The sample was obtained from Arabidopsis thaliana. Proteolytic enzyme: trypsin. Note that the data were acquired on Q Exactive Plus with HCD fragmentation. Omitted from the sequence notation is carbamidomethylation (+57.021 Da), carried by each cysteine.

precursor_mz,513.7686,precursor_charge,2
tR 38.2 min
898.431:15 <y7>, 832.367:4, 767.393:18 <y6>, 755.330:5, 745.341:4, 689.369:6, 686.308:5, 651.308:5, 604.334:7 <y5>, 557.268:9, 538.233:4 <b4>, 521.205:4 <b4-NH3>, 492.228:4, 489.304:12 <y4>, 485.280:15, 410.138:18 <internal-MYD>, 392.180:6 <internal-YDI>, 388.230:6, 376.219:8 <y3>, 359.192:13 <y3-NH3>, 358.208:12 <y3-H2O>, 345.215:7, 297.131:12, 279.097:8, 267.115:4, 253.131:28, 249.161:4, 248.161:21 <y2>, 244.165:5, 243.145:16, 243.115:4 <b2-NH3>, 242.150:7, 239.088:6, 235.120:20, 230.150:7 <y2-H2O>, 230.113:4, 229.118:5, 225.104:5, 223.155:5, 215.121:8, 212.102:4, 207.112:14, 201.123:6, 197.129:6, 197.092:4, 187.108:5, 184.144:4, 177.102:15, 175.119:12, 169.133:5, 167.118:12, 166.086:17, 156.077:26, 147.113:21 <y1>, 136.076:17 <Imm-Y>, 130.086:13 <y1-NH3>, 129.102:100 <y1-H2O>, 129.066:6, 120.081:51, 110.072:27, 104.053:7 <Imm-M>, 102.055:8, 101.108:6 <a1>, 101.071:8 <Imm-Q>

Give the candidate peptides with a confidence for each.
1) KMYDIQTK, secure

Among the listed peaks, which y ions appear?
y1, y2, y3, y4, y5, y6 and y7.

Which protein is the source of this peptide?
Large ribosomal subunit protein uL23z (RPL23AA, Q8LD46), residues 113 to 120; it is shared, with other genes numbering 4.

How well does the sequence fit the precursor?
The error is +1.1 ppm relative to the theoretical m/z of 513.7681.

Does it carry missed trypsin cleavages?
1 skipped, after K1.